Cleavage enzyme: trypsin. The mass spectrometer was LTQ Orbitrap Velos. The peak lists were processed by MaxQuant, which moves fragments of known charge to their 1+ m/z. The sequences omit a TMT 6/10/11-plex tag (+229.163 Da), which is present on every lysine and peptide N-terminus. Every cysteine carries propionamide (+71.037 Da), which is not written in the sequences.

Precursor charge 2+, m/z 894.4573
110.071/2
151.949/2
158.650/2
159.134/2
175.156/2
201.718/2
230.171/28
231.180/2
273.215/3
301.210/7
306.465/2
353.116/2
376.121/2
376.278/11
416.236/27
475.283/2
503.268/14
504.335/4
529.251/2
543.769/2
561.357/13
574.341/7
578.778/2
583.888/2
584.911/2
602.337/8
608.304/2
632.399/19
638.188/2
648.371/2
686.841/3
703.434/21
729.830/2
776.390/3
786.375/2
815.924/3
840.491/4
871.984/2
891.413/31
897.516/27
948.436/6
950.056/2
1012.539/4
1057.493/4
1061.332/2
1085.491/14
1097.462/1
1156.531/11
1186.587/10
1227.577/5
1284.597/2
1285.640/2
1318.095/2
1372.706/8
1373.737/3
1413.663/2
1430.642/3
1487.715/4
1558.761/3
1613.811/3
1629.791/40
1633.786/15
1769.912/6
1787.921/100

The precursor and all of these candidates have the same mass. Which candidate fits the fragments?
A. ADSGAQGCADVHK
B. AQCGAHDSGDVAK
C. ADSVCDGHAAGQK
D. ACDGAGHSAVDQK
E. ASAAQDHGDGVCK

Candidate C. The counts of b and y ions that match are 8 for A, 3 for B, 24 for C, 5 for D and 3 for E.

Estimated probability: 0.99
Assigned peaks: 110.071 Imm-H, 230.171 whole tag, 273.215 a1, 301.210 b1, 376.278 y1, 416.236 b2, 503.268 b3, 504.335 y2, 561.357 y3, 574.341 a4, 602.337 b4, 632.399 y4, 686.841 y11++, 703.434 y5, 776.390 b5, 840.491 y6, 891.413 b6, 897.516 y7, 948.436 b7, 1012.539 y8, 1057.493 a8, 1085.491 b8, 1156.531 b9, 1186.587 y9, 1227.577 b10, 1284.597 b11, 1285.640 y10, 1372.706 y11, 1487.715 y12, 1787.921 precursor